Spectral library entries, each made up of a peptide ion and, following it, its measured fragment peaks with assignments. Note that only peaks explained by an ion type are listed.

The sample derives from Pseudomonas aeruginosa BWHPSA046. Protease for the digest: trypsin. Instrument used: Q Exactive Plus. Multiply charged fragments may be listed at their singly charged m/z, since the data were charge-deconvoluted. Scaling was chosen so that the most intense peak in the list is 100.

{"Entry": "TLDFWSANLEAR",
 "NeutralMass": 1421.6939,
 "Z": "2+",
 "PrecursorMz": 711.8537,
 "peaks": [[120.081, 32, "imm(F)"], [159.091, 20, "imm(W)"], [175.119, 34, "y1"], [187.144, 85, "a2"], [215.139, 45, "b2"], [246.157, 14, "y2"], [330.166, 59, "b3"], [602.324, 14, "y5"], [673.364, 25, "y6"], [760.394, 100, "y7"], [946.471, 91, "y8"]]}
Confidence: 99%

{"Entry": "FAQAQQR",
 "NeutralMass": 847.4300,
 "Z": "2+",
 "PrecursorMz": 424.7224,
 "peaks": [[84.045, 14, "imm(Q-NH3)"], [101.071, 30, "imm(Q)"], [120.081, 100, "imm(F)"], [175.119, 21, "y1"], [191.118, 46, "a2"], [200.104, 5, "internal AQ"], [219.113, 16, "b2"], [303.179, 4, "y2"], [347.172, 4, "b3"], [431.237, 9, "y3"], [502.272, 45, "y4"], [613.308, 11, "y5-NH3"], [630.331, 56, "y5"], [701.368, 25, "y6"]]}
Confidence: 99%